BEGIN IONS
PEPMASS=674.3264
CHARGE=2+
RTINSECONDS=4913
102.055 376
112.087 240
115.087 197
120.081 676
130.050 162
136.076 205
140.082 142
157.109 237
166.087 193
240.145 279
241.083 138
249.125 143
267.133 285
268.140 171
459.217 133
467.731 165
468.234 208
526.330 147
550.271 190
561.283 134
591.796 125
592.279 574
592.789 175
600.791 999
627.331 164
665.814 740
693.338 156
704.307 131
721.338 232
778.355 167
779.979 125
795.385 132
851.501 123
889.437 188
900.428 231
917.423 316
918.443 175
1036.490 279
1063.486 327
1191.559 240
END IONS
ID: RQYGSEGRFTF, 99%
Modifications: none
Elemental formula: C60H86N18O18
Monoisotopic mass: 1346.6367 Da
Precursor mass error: +1.1 ppm
Share of listed intensity explained: 60%
Cleavages seen: 9 of 10
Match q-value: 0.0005
Measured neutral mass: 1346.638 Da
Residues whose order the peaks leave open: G4-S5
Interpreted peaks: immonium E (102.055), immonium R-NH3 (112.087), immonium F (120.081), immonium Y (136.076), y1 (166.087), y2-H2O (249.125), y2 (267.133), b2-NH3 (268.140), b8-NH3²⁺ (459.217), b8²⁺ (467.731), b10²⁺ (591.796), b5 (592.279), y5 (627.331), precursor-NH3²⁺ (665.814), a6 (693.338), b6-NH3 (704.307), b6 (721.338), b7 (778.355), y8 (900.428), b8-NH3 (917.423), y9 (1063.486), y10 (1191.559)

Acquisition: The sample was sourced from Homo sapiens. Recorded for this sample: material: peripheral blood mononuclear cells; clinical group: acute myeloid leukemia; extract: HLA-bound peptides (immunoprecipitation). Digestion: none; peptides measured without protease treatment. MS/MS fragmentation: HCD.